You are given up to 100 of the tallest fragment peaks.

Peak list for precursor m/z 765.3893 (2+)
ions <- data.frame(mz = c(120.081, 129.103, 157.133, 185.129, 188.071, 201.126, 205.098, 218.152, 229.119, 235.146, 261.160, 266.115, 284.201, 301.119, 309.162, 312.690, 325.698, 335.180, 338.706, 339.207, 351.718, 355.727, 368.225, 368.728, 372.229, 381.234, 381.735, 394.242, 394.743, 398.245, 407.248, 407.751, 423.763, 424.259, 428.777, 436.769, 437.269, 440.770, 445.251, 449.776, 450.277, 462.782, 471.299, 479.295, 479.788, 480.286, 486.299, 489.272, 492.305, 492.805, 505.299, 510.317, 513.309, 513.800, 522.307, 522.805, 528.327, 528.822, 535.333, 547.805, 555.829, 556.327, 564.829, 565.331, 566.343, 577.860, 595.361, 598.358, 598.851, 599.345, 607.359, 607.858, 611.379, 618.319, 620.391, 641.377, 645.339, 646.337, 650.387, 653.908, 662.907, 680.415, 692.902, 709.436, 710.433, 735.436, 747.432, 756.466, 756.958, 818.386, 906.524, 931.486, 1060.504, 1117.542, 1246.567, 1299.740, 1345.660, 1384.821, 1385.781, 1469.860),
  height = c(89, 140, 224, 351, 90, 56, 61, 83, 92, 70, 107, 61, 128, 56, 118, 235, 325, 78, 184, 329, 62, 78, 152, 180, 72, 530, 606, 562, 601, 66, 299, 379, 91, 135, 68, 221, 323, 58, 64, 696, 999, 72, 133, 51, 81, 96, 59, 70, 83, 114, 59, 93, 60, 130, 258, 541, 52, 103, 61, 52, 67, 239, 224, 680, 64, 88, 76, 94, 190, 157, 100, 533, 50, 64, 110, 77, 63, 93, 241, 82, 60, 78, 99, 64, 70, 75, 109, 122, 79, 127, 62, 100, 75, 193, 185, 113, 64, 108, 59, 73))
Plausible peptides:
- ALVEGEIAEEAAEKA (90%)
Theoretical neutral mass: 1528.7621 Da
Mass error: +1.3 ppm
Cleavages seen: 9 of 14
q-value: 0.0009
Measured neutral mass: 1528.764 Da
Fragment assignments: 218.152 [y2]; 489.272 [y5]; 618.319 [y6]; 818.386 [y8]; 931.486 [y9]; 1060.504 [y10]; 1117.542 [y11]; 1246.567 [y12]; 1345.660 [y13]; 185.129 [b2]; 284.201 [b3]; 201.126 [y2-NH3]; 157.133 [a2]

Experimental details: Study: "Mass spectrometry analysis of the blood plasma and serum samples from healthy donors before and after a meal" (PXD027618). The sample comes from Homo sapiens. Experimental condition: material: blood serum; clinical group: healthy; extract: endogenous peptides (below 10 kDa ultrafiltrate, C18 desalted). These are peptides measured without any protease digest. Note that the instrument was Q Exactive HF.